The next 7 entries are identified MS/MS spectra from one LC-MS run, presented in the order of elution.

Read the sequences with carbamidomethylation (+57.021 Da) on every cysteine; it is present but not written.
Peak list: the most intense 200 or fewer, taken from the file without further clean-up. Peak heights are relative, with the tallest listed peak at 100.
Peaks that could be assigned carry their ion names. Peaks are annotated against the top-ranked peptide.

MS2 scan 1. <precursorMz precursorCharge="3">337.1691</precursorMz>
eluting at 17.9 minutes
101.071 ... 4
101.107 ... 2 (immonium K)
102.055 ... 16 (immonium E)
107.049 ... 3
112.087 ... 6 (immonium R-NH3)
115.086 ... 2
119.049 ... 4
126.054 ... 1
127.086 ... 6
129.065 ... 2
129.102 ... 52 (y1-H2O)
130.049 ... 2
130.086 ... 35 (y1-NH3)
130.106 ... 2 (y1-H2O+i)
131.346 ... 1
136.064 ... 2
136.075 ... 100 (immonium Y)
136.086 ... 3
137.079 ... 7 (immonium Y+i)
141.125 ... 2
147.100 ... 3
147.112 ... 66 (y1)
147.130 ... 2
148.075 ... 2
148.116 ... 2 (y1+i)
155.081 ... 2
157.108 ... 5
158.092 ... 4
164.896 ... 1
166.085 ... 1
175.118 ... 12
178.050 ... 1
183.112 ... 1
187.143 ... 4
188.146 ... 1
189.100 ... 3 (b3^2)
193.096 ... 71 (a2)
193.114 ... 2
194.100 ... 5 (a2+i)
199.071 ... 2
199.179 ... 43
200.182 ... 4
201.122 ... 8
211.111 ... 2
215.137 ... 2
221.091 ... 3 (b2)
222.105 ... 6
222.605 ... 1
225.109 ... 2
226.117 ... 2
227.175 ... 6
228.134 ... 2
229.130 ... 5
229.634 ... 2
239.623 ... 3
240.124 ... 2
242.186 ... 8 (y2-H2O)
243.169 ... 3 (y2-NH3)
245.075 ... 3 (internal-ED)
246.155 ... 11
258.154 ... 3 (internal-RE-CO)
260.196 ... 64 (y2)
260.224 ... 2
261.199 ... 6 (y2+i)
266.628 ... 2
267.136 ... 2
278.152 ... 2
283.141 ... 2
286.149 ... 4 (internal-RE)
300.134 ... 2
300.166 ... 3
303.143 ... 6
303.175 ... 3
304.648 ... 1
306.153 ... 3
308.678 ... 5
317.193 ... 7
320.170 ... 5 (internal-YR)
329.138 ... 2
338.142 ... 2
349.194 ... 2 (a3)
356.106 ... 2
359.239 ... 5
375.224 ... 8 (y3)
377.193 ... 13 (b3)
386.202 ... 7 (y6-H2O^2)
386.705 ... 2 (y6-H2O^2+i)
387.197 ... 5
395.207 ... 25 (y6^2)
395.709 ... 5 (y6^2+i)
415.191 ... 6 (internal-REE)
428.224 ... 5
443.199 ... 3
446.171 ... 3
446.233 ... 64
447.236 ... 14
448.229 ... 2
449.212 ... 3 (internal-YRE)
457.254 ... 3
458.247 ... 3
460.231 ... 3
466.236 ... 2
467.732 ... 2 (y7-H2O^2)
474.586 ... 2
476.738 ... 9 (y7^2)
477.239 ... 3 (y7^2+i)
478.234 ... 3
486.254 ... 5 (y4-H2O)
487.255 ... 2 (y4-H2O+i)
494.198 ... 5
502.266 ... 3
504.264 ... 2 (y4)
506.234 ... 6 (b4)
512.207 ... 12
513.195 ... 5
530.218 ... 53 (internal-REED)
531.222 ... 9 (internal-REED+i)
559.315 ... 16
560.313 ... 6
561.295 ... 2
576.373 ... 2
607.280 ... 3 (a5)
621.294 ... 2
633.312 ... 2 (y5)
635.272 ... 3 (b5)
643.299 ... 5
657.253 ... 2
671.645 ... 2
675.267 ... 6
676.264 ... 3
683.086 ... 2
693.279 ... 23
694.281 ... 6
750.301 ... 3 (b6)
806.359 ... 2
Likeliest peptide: GYREEDLK
Posterior probability: 0.99
Neutral mass: 1008.485 Da

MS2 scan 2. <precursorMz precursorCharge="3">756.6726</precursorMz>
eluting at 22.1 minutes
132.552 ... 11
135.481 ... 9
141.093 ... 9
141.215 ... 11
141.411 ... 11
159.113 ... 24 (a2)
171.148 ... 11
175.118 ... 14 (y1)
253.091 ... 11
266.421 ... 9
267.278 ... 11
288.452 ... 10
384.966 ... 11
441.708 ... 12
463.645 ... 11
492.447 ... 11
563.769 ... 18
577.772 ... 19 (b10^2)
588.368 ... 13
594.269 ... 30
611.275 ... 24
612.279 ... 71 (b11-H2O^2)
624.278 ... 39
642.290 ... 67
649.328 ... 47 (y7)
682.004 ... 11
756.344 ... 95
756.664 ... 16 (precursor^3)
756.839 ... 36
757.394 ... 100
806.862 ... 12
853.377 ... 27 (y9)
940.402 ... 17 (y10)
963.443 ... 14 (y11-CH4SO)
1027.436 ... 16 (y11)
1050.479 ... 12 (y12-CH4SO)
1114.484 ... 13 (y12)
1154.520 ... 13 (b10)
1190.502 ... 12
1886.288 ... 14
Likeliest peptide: SVDHEKSEELSSSGM[Oxidation]GTSGATR
Posterior probability: 0.90
Protein: GYF domain-containing protein (AXG93_1962s1710, A0A176WEG7)
Residues: 486-507
Neutral mass: 2266.996 Da

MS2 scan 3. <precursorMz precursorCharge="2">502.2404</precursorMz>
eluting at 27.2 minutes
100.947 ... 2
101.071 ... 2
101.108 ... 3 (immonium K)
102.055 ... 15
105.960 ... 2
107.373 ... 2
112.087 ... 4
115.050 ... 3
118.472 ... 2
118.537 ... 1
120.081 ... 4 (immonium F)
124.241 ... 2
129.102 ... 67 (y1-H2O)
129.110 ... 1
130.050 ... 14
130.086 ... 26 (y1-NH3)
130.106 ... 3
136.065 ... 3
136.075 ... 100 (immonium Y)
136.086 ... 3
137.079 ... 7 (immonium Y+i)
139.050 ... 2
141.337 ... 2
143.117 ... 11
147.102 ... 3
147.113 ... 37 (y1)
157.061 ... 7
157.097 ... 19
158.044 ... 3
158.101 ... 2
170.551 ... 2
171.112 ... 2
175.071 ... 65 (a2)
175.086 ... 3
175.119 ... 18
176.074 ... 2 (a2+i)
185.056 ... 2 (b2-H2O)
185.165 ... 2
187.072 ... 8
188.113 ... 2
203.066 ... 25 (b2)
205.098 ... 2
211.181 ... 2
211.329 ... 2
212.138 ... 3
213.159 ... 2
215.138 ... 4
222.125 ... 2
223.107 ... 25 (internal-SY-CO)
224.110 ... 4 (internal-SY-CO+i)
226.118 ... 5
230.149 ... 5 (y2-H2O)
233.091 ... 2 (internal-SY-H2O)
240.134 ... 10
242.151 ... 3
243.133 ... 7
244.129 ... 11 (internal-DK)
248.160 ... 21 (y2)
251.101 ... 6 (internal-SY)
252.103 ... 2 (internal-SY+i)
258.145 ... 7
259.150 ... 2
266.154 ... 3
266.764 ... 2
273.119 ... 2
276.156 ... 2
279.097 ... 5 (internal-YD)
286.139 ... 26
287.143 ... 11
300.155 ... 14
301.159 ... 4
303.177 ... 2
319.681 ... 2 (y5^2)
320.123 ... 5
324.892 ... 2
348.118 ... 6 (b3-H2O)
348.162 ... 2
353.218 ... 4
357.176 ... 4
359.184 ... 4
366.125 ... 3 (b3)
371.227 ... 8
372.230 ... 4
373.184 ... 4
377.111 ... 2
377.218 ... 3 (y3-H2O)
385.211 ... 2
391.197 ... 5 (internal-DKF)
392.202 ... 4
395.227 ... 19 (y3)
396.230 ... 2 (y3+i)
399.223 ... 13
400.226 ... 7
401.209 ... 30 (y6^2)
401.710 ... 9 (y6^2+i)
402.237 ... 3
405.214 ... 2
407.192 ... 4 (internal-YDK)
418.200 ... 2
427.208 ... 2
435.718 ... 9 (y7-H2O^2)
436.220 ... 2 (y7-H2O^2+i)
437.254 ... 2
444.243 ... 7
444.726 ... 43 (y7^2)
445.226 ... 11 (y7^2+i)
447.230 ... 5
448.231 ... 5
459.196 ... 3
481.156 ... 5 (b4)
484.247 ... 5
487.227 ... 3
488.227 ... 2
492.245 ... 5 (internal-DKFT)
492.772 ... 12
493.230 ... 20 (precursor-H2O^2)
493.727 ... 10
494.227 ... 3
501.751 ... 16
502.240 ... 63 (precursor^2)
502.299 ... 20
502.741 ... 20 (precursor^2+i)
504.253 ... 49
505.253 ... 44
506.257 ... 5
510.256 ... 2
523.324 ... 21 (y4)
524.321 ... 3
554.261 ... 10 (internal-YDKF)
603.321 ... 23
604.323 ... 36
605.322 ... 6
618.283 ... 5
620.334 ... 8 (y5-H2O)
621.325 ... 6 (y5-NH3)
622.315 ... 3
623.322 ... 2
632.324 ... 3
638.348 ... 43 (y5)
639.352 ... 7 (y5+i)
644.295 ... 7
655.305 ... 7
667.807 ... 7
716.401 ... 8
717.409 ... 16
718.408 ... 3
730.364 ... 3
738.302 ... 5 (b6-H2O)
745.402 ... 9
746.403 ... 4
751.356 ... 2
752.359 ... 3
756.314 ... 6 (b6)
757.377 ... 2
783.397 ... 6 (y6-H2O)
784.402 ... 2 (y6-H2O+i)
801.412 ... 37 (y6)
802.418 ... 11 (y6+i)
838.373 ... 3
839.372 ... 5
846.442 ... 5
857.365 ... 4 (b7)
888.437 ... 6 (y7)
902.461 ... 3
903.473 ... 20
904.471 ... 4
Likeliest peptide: DSYDKFTK
Posterior probability: 0.99
Protein: thioredoxin-dependent peroxiredoxin (AXG93_4368s2330, A0A176VZF9)
Residues: 120-127
Neutral mass: 1002.466 Da

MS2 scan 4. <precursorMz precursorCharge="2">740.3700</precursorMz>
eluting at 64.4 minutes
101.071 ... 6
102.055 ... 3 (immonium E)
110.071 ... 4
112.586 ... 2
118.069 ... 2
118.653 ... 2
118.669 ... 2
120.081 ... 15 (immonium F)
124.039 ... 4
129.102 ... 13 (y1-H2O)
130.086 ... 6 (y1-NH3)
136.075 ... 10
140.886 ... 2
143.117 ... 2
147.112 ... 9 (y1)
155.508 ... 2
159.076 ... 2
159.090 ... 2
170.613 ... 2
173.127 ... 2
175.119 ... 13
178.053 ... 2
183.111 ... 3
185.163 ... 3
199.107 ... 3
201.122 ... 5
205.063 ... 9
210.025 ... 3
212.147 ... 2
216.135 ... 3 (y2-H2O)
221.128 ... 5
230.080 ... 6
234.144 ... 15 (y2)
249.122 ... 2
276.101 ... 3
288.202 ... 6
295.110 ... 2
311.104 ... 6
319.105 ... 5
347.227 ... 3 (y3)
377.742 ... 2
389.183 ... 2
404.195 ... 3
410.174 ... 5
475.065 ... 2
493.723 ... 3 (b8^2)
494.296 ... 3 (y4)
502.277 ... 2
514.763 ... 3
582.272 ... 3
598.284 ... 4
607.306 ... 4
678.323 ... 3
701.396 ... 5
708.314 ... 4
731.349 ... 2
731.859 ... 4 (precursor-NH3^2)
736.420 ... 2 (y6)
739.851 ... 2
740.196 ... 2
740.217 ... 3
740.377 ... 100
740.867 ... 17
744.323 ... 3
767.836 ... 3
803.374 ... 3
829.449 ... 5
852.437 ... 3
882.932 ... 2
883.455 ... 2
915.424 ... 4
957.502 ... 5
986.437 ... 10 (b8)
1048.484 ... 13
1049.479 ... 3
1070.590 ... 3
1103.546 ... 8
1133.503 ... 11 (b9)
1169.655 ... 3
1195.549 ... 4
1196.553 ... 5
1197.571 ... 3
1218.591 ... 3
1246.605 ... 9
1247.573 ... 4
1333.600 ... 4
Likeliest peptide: DVEREDIEFISK
Posterior probability: 0.90
Neutral mass: 1478.725 Da

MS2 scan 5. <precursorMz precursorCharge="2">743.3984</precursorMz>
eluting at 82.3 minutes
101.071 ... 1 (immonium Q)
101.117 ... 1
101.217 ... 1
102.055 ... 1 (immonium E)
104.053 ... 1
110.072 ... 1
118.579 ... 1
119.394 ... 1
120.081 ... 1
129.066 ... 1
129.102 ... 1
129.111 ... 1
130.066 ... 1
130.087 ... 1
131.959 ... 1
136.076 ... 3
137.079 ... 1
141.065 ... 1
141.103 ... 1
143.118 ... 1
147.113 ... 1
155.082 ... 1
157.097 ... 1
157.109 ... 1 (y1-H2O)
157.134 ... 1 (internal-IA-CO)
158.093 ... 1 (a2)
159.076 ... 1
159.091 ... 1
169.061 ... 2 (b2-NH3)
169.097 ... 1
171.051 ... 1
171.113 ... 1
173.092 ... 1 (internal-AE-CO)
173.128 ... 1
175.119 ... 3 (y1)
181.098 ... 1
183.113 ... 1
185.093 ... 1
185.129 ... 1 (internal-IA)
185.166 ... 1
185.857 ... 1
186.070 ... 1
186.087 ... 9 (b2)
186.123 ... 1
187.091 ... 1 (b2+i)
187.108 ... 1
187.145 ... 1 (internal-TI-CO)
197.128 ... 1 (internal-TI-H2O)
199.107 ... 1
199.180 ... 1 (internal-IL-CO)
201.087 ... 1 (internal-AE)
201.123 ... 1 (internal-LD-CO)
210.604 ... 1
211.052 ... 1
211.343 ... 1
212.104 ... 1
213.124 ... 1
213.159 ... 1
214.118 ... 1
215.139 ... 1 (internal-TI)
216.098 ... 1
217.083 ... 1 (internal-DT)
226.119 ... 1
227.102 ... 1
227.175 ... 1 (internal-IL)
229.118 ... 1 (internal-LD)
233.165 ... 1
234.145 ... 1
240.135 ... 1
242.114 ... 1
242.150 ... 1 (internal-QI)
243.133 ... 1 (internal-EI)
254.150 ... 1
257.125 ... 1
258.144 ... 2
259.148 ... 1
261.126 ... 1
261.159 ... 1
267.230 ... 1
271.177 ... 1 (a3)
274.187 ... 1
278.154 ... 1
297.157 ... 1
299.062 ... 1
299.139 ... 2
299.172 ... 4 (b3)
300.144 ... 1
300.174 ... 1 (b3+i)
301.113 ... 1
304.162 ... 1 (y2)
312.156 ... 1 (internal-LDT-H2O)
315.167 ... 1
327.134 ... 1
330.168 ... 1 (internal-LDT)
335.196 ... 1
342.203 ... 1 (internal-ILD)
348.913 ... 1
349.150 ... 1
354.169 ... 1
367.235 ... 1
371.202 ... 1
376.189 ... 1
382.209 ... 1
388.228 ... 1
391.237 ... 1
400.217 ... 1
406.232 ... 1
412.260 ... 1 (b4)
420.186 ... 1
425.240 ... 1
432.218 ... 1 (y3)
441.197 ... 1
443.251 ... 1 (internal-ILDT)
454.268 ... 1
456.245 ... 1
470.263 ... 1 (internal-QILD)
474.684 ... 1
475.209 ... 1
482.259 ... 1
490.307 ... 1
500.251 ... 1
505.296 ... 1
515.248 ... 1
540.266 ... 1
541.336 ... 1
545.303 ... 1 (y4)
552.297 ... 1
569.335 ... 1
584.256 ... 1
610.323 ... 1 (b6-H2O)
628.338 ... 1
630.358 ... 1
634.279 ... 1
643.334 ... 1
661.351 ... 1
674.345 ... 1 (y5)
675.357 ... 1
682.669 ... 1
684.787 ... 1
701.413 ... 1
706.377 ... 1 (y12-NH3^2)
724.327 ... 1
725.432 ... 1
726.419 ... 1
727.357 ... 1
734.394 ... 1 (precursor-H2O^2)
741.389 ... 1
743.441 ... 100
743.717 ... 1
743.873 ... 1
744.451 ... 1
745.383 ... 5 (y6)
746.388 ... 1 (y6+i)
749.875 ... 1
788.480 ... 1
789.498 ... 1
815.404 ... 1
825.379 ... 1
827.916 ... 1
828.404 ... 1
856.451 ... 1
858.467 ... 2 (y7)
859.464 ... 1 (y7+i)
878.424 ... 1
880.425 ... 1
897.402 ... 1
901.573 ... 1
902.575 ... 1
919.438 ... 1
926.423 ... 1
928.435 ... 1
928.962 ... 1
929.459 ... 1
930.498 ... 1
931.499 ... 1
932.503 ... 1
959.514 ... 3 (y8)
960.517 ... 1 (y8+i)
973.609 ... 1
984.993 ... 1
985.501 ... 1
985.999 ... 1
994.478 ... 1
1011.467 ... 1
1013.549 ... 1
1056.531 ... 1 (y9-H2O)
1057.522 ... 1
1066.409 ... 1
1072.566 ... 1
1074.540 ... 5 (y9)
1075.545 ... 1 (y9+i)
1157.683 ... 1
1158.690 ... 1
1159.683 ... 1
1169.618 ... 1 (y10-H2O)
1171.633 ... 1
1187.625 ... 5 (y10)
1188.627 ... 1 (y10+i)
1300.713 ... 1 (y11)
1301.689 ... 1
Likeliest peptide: GQILDTIAEIQER
Posterior probability: 0.99
Neutral mass: 1484.782 Da
Apparently also in the isolation window: TGVLTTGDSLDHVPEDVVIMK, charge 3, m/z 742.72; its peaks: y1 147.113, b2 159.076, b3 258.144, y2 278.154, y3 391.237, y4 490.307, y8 930.498

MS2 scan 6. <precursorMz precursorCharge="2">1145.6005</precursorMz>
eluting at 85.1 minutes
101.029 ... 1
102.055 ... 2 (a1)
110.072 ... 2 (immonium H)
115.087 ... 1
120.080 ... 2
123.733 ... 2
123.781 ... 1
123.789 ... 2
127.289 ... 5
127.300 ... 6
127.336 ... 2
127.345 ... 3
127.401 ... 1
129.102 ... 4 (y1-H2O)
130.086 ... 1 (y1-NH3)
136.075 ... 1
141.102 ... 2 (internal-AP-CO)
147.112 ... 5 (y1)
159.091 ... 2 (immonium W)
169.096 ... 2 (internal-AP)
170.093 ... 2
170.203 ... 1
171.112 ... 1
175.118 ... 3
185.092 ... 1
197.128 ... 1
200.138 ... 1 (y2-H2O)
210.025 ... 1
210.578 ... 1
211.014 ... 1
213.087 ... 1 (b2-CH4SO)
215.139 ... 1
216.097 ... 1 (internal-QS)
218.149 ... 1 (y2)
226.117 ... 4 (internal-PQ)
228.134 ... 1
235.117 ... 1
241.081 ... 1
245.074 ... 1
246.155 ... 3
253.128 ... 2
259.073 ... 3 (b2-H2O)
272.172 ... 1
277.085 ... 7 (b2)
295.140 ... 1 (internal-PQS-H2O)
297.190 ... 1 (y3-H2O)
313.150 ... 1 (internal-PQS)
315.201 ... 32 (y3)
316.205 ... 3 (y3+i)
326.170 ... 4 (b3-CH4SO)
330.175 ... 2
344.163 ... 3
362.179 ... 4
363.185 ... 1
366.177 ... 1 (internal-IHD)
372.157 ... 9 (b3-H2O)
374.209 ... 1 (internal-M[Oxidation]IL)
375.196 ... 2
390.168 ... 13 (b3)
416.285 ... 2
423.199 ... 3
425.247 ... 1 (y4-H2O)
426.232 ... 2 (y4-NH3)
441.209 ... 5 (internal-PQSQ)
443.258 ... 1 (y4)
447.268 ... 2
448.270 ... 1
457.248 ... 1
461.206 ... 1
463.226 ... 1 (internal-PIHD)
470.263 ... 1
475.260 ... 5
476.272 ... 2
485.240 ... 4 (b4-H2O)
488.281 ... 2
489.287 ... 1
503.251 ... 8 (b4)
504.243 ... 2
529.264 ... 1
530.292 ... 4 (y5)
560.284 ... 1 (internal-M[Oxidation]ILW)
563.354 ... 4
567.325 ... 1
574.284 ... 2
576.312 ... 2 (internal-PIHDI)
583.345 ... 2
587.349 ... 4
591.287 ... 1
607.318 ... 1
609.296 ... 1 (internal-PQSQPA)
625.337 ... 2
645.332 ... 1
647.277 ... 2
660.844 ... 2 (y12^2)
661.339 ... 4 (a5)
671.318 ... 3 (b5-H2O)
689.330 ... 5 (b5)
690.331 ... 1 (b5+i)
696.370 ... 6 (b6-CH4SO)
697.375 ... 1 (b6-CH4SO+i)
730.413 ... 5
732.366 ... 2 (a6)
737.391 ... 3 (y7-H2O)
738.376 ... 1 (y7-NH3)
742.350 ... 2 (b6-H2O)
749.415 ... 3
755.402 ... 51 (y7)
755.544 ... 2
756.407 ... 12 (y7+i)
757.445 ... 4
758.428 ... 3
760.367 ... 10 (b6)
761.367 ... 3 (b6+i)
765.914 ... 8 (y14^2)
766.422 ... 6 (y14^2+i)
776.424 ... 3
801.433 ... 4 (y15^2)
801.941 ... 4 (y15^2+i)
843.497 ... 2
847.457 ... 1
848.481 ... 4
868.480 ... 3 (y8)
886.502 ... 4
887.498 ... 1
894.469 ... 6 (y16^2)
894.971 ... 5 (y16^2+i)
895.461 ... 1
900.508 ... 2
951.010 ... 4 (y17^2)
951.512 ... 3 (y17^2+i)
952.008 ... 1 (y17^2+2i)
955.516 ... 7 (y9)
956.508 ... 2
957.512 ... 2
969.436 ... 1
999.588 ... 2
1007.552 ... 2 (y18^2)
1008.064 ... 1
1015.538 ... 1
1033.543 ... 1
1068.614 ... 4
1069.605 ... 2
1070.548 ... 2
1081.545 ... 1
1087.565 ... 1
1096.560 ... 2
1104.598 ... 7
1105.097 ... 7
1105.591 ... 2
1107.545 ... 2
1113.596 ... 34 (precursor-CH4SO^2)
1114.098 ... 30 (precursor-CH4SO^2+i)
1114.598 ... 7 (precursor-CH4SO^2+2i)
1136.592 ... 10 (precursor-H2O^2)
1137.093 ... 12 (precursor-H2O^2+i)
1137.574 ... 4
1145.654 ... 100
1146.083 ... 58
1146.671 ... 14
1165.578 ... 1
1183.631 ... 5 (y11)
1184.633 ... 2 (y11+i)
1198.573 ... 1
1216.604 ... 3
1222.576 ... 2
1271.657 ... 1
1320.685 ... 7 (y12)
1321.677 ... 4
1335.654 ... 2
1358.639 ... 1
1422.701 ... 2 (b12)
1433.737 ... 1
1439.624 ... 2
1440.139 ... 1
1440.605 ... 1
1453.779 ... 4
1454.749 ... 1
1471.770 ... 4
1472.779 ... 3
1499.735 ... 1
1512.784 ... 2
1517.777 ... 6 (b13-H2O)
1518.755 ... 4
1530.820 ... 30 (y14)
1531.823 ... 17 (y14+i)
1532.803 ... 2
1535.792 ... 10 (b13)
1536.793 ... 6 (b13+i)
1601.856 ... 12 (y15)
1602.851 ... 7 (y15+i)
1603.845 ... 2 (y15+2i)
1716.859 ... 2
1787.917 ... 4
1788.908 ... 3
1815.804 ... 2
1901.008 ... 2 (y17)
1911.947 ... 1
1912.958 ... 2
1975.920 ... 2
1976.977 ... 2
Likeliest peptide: EM[Oxidation]ILWAPIHDISIPQSQPAK
Posterior probability: 0.99
Neutral mass: 2289.186 Da

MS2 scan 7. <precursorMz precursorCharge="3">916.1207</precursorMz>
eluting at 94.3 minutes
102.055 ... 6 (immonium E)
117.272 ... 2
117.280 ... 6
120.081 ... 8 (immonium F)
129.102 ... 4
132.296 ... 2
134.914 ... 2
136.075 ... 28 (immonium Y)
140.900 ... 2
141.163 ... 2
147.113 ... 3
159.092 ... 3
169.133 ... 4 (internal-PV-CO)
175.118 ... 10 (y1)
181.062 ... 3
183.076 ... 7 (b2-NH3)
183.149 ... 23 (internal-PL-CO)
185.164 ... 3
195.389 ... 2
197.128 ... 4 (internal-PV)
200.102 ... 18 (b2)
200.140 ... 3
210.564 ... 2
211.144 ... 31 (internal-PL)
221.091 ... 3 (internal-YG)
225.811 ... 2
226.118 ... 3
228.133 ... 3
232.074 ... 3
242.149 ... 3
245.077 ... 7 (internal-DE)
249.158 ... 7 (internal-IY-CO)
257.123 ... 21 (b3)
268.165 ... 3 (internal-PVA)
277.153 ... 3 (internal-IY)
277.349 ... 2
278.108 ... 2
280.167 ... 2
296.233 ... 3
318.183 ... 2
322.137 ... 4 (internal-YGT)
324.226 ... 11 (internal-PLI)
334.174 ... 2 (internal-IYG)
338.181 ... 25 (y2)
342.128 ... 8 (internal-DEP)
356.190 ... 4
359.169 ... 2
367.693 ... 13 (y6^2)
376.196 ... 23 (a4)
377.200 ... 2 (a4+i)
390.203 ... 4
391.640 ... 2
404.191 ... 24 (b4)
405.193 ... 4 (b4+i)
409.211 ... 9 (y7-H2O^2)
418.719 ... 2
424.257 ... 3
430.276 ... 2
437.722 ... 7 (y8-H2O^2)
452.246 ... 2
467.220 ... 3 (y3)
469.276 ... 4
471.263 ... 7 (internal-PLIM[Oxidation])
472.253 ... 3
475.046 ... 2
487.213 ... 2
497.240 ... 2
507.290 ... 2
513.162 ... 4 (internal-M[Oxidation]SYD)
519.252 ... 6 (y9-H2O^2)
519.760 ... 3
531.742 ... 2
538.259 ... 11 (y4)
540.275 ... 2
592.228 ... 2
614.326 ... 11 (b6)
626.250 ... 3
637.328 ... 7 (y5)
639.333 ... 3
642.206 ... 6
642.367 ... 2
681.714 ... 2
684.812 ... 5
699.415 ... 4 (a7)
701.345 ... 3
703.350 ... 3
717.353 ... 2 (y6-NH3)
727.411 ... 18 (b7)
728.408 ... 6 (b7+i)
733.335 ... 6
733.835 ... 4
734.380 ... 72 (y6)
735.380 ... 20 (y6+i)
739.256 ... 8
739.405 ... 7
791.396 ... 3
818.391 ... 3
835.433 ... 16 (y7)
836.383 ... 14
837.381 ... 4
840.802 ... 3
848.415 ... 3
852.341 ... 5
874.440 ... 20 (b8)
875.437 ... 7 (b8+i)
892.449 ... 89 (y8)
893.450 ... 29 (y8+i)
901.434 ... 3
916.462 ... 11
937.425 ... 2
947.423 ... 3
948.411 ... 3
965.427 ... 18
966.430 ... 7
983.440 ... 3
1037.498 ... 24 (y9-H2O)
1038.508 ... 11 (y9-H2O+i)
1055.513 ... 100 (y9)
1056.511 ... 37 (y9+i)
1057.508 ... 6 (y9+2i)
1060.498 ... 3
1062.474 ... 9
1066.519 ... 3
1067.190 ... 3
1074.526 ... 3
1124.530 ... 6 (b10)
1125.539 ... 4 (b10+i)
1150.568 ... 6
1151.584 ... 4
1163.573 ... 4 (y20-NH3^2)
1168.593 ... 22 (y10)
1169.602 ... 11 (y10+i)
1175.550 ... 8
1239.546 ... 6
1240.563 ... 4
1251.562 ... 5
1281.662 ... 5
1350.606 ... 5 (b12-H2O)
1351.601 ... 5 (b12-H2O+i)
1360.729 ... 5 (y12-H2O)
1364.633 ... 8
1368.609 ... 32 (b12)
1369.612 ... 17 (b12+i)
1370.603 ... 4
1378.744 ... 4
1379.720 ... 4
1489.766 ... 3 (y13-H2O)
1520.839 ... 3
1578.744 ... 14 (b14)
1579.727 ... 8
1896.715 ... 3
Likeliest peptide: AQGFPLIM[Oxidation]SYDEPLIYGTPVAEYR
Posterior probability: 0.99
Neutral mass: 2745.340 Da
Apparently also in the isolation window: AGLNILEDDIFEIDQK, charge 2, m/z 916.97; its peaks: y1 147.113, b3 242.149, b4 356.190, b5 469.276, y10 1251.562

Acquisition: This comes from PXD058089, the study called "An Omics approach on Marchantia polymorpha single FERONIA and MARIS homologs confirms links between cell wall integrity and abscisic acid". Sample species: Marchantia polymorpha. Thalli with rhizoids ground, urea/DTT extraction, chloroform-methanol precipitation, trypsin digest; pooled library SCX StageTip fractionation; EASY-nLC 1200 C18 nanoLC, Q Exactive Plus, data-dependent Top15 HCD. The proteins had been digested by trypsin. Spectra were recorded on Q Exactive Plus using HCD fragmentation.